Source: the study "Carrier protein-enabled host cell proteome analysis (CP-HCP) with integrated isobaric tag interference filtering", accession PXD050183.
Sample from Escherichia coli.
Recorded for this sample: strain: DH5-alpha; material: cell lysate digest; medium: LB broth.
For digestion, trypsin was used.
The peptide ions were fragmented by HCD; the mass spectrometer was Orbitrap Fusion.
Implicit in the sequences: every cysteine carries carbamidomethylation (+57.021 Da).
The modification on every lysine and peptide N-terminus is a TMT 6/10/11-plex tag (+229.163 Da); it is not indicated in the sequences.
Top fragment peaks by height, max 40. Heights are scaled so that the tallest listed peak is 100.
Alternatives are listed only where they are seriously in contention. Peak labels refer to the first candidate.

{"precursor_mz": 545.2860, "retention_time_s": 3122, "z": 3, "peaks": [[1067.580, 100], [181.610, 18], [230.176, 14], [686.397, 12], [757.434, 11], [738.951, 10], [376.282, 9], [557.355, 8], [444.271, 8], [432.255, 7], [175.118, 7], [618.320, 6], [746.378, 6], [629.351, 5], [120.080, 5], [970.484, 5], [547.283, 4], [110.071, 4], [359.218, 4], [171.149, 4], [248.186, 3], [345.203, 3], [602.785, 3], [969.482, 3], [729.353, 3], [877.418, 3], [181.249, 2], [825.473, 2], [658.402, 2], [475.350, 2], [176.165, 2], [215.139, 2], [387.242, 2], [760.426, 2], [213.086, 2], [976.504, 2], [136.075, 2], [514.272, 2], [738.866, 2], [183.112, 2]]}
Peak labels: 175.12 -> y1 +R, 432.26 -> y4 +SGI, 547.28 -> y5 +D, 618.32 -> y6 +A, 746.38 -> y7 +Q, 877.42 -> y8 +M, 345.20 -> b1 +D, 444.27 -> b2 +V, 557.36 -> b3 +L, 686.40 -> b4 +E, 757.43 -> b5 +A, 729.35 -> y7-NH3
Interpretation: DVLEAMQADSGIR (high)
Monoisotopic mass: 1632.8344 Da
Backbone bonds with an ion: 10 of 12
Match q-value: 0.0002
Order taken from the database: S10-I12